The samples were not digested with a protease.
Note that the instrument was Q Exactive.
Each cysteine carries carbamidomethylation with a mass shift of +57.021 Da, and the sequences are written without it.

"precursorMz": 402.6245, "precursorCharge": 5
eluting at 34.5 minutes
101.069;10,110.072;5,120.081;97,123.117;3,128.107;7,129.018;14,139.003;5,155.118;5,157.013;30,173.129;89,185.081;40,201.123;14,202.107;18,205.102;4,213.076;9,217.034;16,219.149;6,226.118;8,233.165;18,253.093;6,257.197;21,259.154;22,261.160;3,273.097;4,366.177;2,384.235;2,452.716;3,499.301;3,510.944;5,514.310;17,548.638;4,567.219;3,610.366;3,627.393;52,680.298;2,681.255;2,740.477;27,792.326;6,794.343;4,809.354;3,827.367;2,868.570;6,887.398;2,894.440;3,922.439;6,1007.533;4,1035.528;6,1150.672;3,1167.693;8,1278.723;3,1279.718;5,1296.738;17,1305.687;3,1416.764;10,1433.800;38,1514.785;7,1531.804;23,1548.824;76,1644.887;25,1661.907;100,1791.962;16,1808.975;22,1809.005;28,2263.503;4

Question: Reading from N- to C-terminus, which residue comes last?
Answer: K, that is, lysine.

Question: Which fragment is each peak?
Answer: imm H 110.07, imm F 120.08, a2 173.13, b2 201.12, internal FL-CO 233.17, internal DH 253.09, internal FL 261.16, internal LDH 366.18, internal LNR 384.24, y4 514.31, y5-NH3 610.37, y5 627.39, y6 740.48, y7 868.57, y10-NH3 1150.67, y10 1167.69, y11-H2O 1278.72, y11-NH3 1279.72, y11 1296.74, y12-NH3 1416.76, y12 1433.80, y13-NH3 1531.80, y13 1548.82, y14-NH3 1644.89, y14 1661.91, y15-NH3 1791.96, y15 1808.98

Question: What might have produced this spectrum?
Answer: TVFLDHENANKILNRPK, probability 99%

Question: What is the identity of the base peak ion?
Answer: Assignment for m/z 1661.907: y14, i.e. the last 14 residues (LDHENANKILNRPK), charge 1+.

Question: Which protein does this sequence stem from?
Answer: Coagulation factor IX (F9, P00740), residues 29 to 45.